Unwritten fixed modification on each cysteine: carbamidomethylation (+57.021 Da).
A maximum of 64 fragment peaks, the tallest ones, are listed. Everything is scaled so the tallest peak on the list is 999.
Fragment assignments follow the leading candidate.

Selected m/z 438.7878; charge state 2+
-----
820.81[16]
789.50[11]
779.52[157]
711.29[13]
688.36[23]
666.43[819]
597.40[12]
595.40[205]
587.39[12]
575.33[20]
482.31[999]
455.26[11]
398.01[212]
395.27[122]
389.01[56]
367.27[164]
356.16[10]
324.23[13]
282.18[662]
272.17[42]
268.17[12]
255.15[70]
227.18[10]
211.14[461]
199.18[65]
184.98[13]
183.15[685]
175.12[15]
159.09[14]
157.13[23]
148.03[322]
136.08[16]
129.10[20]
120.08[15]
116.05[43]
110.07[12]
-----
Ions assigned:
| m/z | ion |
|---|---|
| 175.12 | y1 +R |
| 272.17 | y2 +P |
| 482.31 | y4 +PL |
| 595.40 | y5 +L |
| 666.43 | y6 +A |
| 779.52 | y7 +L |
| 211.14 | b2 +PL |
| 282.18 | b3 +A |
| 395.27 | b4 +L |
| 255.15 | y2-NH3 |
| 587.39 | b6-H2O |
| 183.15 | a2 |
| 367.27 | a4 |
| 324.23 | int. LPL |
Suggested sequence: PLALPLPR
How sure: 99%
Formula: C42H73N11O9
Monoisotopic mass: 875.5593 Da
Matched intensity: 82%
Source protein: PHD finger protein 20 (PHF20, Q9BVI0)
Species: Homo sapiens

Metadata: Sampled organism(s): Homo sapiens. Proteolytic enzyme: trypsin. Fragmented by HCD.